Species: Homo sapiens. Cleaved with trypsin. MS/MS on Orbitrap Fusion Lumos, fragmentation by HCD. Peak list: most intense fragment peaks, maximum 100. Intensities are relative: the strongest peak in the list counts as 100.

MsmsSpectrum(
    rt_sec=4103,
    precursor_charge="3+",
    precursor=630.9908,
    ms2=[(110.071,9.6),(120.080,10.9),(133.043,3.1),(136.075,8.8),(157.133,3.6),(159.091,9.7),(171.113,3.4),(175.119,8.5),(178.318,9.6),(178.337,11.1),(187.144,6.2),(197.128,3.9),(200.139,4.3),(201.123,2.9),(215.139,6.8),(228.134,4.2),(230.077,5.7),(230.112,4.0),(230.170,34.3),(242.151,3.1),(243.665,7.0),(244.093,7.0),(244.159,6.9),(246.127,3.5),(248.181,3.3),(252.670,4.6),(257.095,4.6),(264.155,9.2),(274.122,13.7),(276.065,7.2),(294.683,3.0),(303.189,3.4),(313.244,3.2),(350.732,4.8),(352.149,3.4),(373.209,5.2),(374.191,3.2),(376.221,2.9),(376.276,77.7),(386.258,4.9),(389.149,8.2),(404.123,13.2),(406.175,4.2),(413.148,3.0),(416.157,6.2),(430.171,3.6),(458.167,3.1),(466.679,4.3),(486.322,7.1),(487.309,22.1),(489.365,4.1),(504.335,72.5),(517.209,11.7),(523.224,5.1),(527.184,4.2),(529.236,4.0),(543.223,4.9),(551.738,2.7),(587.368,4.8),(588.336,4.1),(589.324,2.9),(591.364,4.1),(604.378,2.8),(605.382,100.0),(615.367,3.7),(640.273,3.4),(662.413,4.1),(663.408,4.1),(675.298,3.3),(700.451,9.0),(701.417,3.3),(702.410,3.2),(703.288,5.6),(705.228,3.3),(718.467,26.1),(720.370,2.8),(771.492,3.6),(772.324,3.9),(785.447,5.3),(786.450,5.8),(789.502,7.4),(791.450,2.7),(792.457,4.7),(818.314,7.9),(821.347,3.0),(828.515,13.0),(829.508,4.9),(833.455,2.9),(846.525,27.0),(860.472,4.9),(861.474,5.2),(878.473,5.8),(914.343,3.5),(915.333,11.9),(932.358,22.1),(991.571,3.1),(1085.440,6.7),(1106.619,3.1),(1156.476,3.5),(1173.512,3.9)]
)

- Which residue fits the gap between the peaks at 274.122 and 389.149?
  It works out to 115.027, which fits aspartate (D) (residue mass 115.027).

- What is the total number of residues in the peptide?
  It contains 14 residues.

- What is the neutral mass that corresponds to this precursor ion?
  It is 1889.951 Da, since (m/z − 1.00728) × 3 gives that value.

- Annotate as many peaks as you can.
  y1 +K[TMT6plex] 376.276 | y2 +Q 504.335 | y2++ 252.670 | y3 +T 605.382 | y4 +L 718.467 | y5 +A 789.502 | y6 +G 846.525 | b2 +IC[Carbamidomethyl] 274.122 | b3 +D 389.149 | b4 +Q 517.209 | b5 +W 703.288 | b6 +D 818.314 | b7 +N 932.358 | y2-H2O 486.322 | y2-NH3 487.309 | y2-NH3++ 244.159 | y3-H2O 587.368 | y3-NH3++ 294.683 | y4-H2O 700.451 | y4-H2O++ 350.732 | y5-H2O 771.492 | y6-H2O 828.515 | b7-H2O 914.343 | b7-NH3 915.333 | b9-NH3 1085.440 | b10-NH3 1156.476 | a2 246.127 | int. LG 171.113 | int. LT-CO 187.144 | int. LT-H2O 197.128 | int. NL-CO 200.139 | int. LT 215.139 | int. NL 228.134 | int. DN 230.077 | int. TQ 230.112 | int. LGA 242.151 | int. DQ 244.093 | int. C[Carbamidomethyl]D 276.065 | int. C[Carbamidomethyl]DQ 404.123 | int. WDN 416.157 | int. DQW 430.171 | imm. C(cam) 133.043 | imm. W 159.091 | cleaved tag 230.170

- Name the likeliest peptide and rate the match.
  IC[Carbamidomethyl]DQWDNLGALTQK[TMT6plex] (0.99)